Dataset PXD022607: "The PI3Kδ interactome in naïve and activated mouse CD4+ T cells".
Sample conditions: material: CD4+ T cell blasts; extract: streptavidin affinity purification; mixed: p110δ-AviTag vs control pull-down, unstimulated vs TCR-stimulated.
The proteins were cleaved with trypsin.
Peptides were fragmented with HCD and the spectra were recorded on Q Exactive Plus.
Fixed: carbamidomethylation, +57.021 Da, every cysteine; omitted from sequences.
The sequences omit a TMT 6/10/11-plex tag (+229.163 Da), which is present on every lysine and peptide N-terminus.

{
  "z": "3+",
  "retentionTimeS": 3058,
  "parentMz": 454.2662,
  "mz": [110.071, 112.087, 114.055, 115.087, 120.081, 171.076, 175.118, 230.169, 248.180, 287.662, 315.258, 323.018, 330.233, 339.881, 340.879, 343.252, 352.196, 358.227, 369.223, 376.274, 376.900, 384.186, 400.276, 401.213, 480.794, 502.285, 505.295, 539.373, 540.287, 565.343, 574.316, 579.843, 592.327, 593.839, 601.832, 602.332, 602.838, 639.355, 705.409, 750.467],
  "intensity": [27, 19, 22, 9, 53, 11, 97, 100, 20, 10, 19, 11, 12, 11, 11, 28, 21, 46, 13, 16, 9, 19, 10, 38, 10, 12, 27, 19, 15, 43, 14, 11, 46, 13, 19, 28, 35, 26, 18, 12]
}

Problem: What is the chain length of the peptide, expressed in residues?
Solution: 9 residues.

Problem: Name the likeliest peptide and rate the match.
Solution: QFSLVRPER
Reliability: 0.99

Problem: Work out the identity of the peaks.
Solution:
112.09 immonium R-NH3
120.08 immonium F
175.12 y1
230.17 cleaved tag
330.23 a1
358.23 b1
384.19 y3-NH3
401.21 y3
480.79 b6++
502.29 y8++
505.30 b2
540.29 y4-NH3
574.32 b3-H2O
592.33 b3
593.84 b8++
639.36 y5-NH3
705.41 b4

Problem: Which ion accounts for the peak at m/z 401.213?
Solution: The peak at m/z 401.213 is assigned to y3, which represents the last 3 residues (PER), charge 1+.

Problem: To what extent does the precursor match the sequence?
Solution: Referenced to the computed m/z of 454.2681, the error is -4.3 ppm.

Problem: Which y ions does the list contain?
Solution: y1, y3 and y8.